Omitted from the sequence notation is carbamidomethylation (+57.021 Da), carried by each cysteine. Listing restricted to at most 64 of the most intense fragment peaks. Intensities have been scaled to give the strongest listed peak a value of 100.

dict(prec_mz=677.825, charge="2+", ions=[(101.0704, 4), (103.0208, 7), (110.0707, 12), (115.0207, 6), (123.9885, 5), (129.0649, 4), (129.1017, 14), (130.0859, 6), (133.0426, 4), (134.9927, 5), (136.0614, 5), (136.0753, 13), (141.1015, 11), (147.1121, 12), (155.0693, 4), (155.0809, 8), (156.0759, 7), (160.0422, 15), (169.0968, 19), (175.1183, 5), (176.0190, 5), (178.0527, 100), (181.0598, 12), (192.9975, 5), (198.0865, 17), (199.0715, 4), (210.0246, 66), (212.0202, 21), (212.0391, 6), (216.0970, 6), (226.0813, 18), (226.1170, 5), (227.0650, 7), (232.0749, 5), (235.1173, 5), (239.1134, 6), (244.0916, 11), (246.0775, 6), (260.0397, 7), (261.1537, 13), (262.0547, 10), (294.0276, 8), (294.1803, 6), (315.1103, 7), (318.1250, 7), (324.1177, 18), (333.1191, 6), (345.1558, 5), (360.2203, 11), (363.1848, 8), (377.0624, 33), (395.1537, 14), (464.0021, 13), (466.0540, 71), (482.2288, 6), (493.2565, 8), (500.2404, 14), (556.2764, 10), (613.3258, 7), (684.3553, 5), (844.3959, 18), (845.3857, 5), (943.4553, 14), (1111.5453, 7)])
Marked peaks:
y7	844.40
b3-NH3	324.12
b2-H2O	226.08
y1-H2O	129.10
y4	500.24
b4-NH3	395.15
y8	943.46
y1	147.11
Imm-H	110.07
b2	244.09
y10(2+)	556.28
y3	363.18
y10	1111.55
b2-NH3	227.07
y5	613.33
a2	216.10
y4-H2O	482.23
y1-NH3	130.09
y6	684.36
internal CAL	345.16
a1	101.07
Imm-C(cam)	133.04
ID: QDPAVCALHTDK
Conf.: 0.99
Modified residues: only the fixed ones
Formula: C56H91N17O20S
Bond coverage: 8 of 11
Protein match: Glutathione S-transferase omega-2 (Gsto2, Q8K2Q2)
Location: 209-220
Residues whose order the peaks leave open: Q1-D2, P3-A4, T10-D11

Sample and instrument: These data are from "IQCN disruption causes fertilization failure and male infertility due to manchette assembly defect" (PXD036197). The sample was taken from Mus musculus. Sample conditions: strain: C57BL/6J; material: testis; time: 8 weeks of age; extract: calmodulin immunoprecipitation eluate. The sample was digested using trypsin. Instrument for these spectra: Q Exactive HF. Fragment peaks have been charge-reduced to 1+ wherever their charge could be determined.